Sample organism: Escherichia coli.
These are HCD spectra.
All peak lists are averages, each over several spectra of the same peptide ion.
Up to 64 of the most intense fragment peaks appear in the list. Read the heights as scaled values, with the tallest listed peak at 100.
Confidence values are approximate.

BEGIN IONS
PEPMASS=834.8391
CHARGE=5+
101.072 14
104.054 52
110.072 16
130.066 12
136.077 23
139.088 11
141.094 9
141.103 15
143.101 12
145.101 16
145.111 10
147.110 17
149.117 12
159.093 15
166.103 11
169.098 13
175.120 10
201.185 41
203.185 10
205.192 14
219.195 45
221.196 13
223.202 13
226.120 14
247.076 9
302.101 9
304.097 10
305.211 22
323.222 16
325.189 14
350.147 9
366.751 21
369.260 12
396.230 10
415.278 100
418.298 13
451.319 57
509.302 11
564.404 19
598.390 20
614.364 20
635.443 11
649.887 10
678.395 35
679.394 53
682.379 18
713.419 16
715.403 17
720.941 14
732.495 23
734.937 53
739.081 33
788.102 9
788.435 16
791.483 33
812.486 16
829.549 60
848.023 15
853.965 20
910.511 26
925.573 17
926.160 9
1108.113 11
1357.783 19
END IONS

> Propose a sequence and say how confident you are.
(itraq8)-K(itraq8)FVC(cam)VDPHDIPQVAFIDADMMDGMPPALK(itraq8)
Estimated confidence: firm

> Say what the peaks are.
- 415.278: y5++
- 829.549: y5
- 451.319: y1
- 679.394: b6++
- 104.054: immonium M
- 739.081: b14+++
- 910.511: b10++
- 732.495: y4
- 305.211: intact tag
- 366.751: y4++
- 853.965: b9++
- 1357.783: b6
- 564.404: y2
- 682.379: b12+++
- 715.403: b13+++
- 788.435: b15+++ 13C
- 110.072: immonium H
- 141.103: PA-CO internal
- 226.120: PQ internal
- 325.189: PQV internal
- 101.072: immonium Q
- 169.098: PA internal
- 369.260: b1++
- 635.443: y3
- 1108.113: b14++
- 396.230: PQVA internal
- 304.097: MDG internal
- 247.076: DM internal
- 350.147: DPH internal
- 788.102: b15+++
- 302.101: DAD internal
- 926.160: b19+++